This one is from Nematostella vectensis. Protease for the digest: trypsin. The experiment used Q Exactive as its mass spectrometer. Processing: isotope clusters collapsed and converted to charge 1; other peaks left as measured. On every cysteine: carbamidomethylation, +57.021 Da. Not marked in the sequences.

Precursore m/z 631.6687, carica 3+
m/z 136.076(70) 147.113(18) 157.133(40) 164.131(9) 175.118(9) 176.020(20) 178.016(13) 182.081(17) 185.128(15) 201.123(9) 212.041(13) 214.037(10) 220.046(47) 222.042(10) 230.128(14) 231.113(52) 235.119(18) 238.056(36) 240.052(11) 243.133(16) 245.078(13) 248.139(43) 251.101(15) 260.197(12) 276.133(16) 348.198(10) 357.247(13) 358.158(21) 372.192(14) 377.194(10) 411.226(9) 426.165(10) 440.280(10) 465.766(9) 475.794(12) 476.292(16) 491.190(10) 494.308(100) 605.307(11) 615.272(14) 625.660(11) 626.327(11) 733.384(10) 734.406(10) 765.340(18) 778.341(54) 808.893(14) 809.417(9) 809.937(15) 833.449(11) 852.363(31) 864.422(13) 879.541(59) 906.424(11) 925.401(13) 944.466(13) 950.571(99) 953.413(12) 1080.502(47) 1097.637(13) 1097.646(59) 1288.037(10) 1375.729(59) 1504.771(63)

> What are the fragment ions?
{"y1": 147.113, "y2": 260.197, "y4": 494.308, "y8": 879.541, "y8 2+": 440.280, "y9": 950.571, "y9 2+": 475.794, "y10": 1097.646, "y12": 1375.729, "y13": 1504.771, "b2": 276.133, "b3-NH3": 372.192, "b5-H2O": 615.272, "b6-H2O": 778.341, "b7-H2O": 925.401, "b14-NH3 2+": 808.893, "a2": 248.139, "parent-H2O 3+": 625.660, "internal-SL": 201.123, "internal-PH": 235.119, "internal-LE": 243.133, "internal-ED": 245.078, "internal-LED": 358.158, "internal-DYF": 426.165, "Y immonium": 136.076}

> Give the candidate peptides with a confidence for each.
QFLEDYFAGSLKPHIK [99%]

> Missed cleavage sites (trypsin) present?
No missed cleavages.

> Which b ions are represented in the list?
b2.

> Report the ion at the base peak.
The m/z 494.308 peak is y4, meaning the last 4 residues (PHIK), charge 1+.

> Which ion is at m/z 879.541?
Peak m/z 879.541 -> y8: the last 8 residues (GSLKPHIK), charge 1+.